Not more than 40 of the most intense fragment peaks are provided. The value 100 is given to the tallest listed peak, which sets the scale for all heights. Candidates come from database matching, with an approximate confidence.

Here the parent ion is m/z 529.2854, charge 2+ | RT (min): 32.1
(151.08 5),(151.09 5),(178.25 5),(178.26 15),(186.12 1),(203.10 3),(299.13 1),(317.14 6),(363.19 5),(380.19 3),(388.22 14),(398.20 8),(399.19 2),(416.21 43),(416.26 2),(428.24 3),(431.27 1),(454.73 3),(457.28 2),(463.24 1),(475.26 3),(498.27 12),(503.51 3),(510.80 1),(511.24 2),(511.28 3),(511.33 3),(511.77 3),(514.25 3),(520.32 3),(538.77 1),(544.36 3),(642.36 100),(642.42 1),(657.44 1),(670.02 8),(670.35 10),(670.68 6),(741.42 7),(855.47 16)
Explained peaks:
416.26 → y3
642.36 → y5
741.42 → y6
855.47 → y7
428.24 → y7^2
203.10 → b2
317.14 → b3
416.21 → b4
299.13 → b3-H2O
398.20 → b4-H2O
399.19 → b4-NH3
388.22 → a4
First choice: TTNVPEIQR, almost certain
Formula: C44H76N14O16
Share of listed intensity explained: 64%
Cleavages seen: 4 of 8
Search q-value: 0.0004
Protein match: ATP-dependent RNA helicase DHX8 (DHX8, Q14562)
Protein positions: 914-922
Species: Homo sapiens
Measured neutral mass: 1056.556 Da

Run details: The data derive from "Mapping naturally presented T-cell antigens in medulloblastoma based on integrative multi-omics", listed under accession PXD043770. The specimen is from Homo sapiens. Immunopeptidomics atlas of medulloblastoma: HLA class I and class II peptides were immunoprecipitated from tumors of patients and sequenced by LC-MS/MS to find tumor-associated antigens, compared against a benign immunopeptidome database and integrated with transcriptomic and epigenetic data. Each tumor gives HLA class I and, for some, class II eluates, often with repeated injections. Sample details: material: brain tumor tissue; clinical group: medulloblastoma; extract: HLA class I immunoprecipitation (W6/32). The workflow contained no protease digestion step. Instrument: Orbitrap Fusion Lumos, CID.